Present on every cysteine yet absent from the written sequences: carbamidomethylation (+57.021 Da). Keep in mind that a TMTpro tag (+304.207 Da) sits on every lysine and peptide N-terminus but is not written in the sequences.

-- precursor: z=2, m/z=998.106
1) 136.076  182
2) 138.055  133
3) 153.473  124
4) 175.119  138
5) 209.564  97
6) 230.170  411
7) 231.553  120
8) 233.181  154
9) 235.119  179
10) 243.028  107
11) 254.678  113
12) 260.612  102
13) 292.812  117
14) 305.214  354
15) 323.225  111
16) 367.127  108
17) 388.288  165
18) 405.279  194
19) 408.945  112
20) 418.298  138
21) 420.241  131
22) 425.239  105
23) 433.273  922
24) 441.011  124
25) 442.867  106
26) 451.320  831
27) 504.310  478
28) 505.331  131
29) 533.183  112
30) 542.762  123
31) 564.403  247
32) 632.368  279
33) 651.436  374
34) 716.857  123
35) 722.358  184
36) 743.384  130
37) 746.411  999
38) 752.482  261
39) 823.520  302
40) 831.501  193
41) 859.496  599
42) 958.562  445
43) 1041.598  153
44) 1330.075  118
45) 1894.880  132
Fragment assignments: 746.411 b4, 433.273 b1, 451.320 y1, 859.496 b5, 504.310 b2, 958.562 b6, 651.436 y3, 305.214 cleaved tag, 823.520 y5, 632.368 b3, 752.482 y4, 564.403 y2, 405.279 a1, 831.501 a5, 1041.598 b7-H2O
Possible identities:
1. QAQNIVTLATSIK	99%
Bond coverage: 11 of 12
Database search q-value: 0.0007
Order taken from the database: T7-L8

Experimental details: Sample origin: Rattus norvegicus. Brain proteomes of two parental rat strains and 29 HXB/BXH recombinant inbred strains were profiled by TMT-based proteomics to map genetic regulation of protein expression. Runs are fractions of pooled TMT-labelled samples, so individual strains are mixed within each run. Experimental condition: material: whole brain. Proteolytic enzyme: trypsin. The instrument in this experiment was Orbitrap Fusion; ions were fragmented by HCD.